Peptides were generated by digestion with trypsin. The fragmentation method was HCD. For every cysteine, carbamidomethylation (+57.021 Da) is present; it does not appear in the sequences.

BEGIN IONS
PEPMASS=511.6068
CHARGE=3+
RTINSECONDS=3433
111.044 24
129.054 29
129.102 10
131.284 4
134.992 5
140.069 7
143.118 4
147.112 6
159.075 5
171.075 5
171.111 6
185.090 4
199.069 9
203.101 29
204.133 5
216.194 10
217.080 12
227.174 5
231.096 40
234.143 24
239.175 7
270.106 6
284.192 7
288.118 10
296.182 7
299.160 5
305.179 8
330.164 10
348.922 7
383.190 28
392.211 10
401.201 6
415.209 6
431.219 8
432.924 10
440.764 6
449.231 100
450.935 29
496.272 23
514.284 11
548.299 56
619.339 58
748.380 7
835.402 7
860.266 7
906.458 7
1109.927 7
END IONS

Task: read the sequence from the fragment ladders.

The precursor at m/z 511.6068 with charge 3+ has a neutral mass of 1531.799 Da.

Stepping through the y ions from the C-terminus, beginning from water plus a proton (19.018):
y1 147.112: +128.094 = K
y2 234.143: +87.031 = S
y3 305.179: +71.036 = A
y4 392.211: +87.032 = S
y5 449.231: +57.020 = G
y6 548.299: +99.068 = V
y7 619.339: +71.040 = A
y8 748.380: +129.041 = E
y9 835.402: +87.022 = S
Last y -> MH+ (whole peptide): 697.40 = a stretch that the mass alone does not identify

Beginning at a proton (1.007), read the b ions from the N-terminus:
b2 231.096: +230.089 = a gap that fits E + T (order open)
b3 330.164: +99.068 = V
b4 401.201: +71.037 = A
b5 514.284: +113.083 = L/I

Given the precursor mass, the b ion at 514.284 and the y ion at 835.402 break bonds that are 184.13 apart: a gap that fits A + L/I (order open)

Result: <gap 230.089>VAL<gap 184.13>SEAVGSASK, incomplete where a mass is shown. Read L as L or I.

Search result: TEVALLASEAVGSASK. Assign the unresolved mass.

TE accounts for the 230.089 gap (calc. 230.090).
LA accounts for the 184.13 gap (calc. 184.121).
Peptide mass: 1531.809 Da (calculated).

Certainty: 99%
Peaks accounted for:
- 449.231: y5
- 619.339: y7
- 548.299: y6
- 231.096: b2
- 203.101: a2
- 383.190: b4-H2O
- 234.143: y2
- 496.272: b5-H2O
- 217.080: int. SE
- 514.284: b5
- 129.102: y1-H2O
- 330.164: b3
- 392.211: y4
- 288.118: int. ASE
- 199.069: int. SE-H2O
- 305.179: y3
- 431.219: y5-H2O
- 748.380: y8
- 835.402: y9
- 284.192: int. VAL
- 147.112: y1
- 270.106: int. ASE-H2O
- 171.111: int. VA
- 401.201: b4
- 227.174: int. LL
- 159.075: int. AS
- 143.118: int. VA-CO